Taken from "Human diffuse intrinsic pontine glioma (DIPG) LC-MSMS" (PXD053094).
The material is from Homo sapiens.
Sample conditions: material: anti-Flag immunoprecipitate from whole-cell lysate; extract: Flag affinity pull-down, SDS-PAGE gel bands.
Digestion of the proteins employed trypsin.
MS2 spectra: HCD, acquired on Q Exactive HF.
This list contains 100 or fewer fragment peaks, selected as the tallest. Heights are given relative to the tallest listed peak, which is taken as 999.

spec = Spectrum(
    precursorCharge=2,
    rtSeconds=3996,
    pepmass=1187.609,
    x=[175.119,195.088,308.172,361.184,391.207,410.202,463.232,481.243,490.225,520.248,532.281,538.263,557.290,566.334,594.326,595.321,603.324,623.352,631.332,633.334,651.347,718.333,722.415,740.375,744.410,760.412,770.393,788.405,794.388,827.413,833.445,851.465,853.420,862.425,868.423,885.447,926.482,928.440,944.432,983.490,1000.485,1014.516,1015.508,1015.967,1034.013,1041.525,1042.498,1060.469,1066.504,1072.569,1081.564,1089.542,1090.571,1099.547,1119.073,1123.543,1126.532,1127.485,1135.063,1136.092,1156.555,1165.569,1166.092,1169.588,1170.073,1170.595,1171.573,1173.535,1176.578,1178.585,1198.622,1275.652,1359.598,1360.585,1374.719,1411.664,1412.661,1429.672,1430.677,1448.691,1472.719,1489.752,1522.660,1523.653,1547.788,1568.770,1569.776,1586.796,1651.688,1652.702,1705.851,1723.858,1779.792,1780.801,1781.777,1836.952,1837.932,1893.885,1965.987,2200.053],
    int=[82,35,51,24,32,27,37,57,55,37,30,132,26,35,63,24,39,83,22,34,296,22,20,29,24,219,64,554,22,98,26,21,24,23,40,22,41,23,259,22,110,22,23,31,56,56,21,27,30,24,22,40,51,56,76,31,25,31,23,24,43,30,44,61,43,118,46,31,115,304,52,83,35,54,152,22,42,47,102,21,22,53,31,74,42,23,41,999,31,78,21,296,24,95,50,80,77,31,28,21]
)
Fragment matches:
y1+ 175.119
y4+ 532.281
y5+ 603.324
y6+ 740.375
y7+ 827.413
y8+ 926.482
y9+ 1089.542
y10+ 1176.578
y11+ 1275.652
y12+ 1374.719
y13+ 1489.752
y14+ 1586.796
y15+ 1723.858
y15++ 862.425
y16+ 1836.952
y17+ 1965.987
y17++ 983.490
y18++ 1034.013
y19++ 1090.571
y20++ 1119.073
b2+ 195.088
b3+ 308.172
b5+ 538.263
b6+ 651.347
b7+ 788.405
b8+ 885.447
b9+ 1000.485
b10+ 1099.547
b11+ 1198.622
b13+ 1448.691
b14+ 1547.788
b20+ 2200.053
y13-NH3+ 1472.719
y14-H2O+ 1568.770
y14-NH3+ 1569.776
y15-H2O+ 1705.851
y15-H2O++ 853.420
b4-H2O+ 391.207
b5-H2O+ 520.248
b6-H2O+ 633.334
b7-H2O+ 770.393
b10-H2O+ 1081.564
a6+ 623.352
a7+ 760.412
prec-H2O++ 1178.585
int. LHPD 463.232
int. TELH 481.243
Candidate peptides:
1) HGITELHPDVVSYVSHATQQR	confident
Modified residues: none
Molecular formula: C103H160N32O33
Theoretical neutral mass: 2373.1826 Da
Intensity explained: 68%
Protein's organism: Homo sapiens
Order not fixed by the main ion series: T18-Q20